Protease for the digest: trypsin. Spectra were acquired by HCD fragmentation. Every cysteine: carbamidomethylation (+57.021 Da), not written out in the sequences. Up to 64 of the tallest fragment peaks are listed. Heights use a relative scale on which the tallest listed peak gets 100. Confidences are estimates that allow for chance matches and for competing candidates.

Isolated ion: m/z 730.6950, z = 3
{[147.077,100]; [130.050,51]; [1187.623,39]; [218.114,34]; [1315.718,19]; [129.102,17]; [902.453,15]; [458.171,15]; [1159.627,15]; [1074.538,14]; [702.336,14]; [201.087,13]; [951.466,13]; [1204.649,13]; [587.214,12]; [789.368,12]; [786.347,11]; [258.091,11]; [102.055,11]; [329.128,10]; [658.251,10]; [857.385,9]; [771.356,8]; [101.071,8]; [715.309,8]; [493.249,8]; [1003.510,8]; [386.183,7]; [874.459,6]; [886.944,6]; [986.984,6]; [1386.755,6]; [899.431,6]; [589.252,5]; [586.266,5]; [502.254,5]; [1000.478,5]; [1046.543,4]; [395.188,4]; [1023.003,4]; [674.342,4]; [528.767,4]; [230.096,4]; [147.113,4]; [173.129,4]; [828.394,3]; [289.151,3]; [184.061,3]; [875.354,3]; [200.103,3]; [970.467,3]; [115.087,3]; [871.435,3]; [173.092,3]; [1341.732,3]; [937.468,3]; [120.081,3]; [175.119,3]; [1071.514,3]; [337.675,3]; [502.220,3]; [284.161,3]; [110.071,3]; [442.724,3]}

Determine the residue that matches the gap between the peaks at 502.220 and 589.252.
The gap amounts to 87.032; the matching residue is serine (S) at residue mass 87.032.

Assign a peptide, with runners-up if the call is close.
CRGQSISITAIKPCAEEAAQ
Chance of being right: 0.99

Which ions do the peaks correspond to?
imm(Q) 101.071 | imm(E) 102.055 | y1-17 130.050 | y1 147.077 | internal-TA 173.092 | y2-18 200.103 | y2-17 201.087 | y2 218.114 | internal-PC-28 230.096 | internal-PC 258.091 | y3 289.151 | internal-PCA 329.128 | b7-18^2+ 386.183 | b7^2+ 395.188 | b8-18^2+ 442.724 | internal-PCAE 458.171 | b9-18^2+ 493.249 | b4 502.220 | b9^2+ 502.254 | b10-18^2+ 528.767 | internal-PCAEE 587.214 | b5 589.252 | internal-PCAEEA 658.251 | a6 674.342 | b6 702.336 | b7-18 771.356 | b7 789.368 | a8 874.459 | y8 875.354 | b16^2+ 886.944 | b8 902.453 | y18^2+ 937.468 | b17^2+ 951.466 | b18^2+ 986.984 | a10 1046.543 | b10 1074.538 | a11 1159.627 | b11 1187.623 | b12 1315.718

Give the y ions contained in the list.
y1, y2, y3, y8 and y18.

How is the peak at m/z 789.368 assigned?
The annotation at m/z 789.368 is b7, which stands for the first 7 residues (CRGQSIS), charge 1+.